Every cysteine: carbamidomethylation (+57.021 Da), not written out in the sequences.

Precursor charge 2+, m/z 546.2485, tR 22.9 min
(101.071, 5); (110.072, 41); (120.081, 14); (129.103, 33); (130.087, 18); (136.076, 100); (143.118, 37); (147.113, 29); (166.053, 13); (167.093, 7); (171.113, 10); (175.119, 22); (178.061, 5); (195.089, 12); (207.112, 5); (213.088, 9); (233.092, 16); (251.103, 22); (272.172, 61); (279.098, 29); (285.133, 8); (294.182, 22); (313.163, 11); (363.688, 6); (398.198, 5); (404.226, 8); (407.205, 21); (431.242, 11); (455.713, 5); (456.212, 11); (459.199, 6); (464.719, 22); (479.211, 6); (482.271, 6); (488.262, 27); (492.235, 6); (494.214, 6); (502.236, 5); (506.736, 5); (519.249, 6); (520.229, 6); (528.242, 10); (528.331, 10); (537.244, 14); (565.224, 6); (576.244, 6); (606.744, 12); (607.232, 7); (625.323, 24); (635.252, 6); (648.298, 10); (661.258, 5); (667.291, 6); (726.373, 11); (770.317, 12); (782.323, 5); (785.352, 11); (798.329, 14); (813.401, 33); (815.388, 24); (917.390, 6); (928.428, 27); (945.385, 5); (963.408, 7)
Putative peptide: YDSTHGHFK
Chance of being right: 99%
Modified residues: none | Precursor error: -0.7 ppm | Explained intensity: 59% | Protein's organism: Gallus gallus | Measured neutral mass: 1090.482 Da | Residues the ladder does not order: none
Annotated peaks: 147.11 (y1), 294.18 (y2), 431.24 (y3), 488.26 (y4), 625.32 (y5), 313.16 (y5^2), 726.37 (y6), 363.69 (y6^2), 813.40 (y7), 407.21 (y7^2), 928.43 (y8), 464.72 (y8^2), 279.10 (b2), 661.26 (b6), 945.39 (b8), 129.10 (y1-H2O), 130.09 (y1-NH3), 398.20 (y7-H2O^2), 455.71 (y8-H2O^2), 251.10 (a2), 917.39 (a8), 537.24 (precursor-H2O^2), 167.09 (HG-CO internal), 195.09 (HG internal), 285.13 (HF internal), 110.07 (imm. H), 120.08 (imm. F), 136.08 (imm. Y)

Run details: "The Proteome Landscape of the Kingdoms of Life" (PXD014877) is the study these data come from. Sample conditions: organism: Gallus gallus; fraction: high-pH fraction 7. Enzymatic digestion was performed using trypsin. Tandem mass spectra were obtained on Q Exactive by means of HCD fragmentation.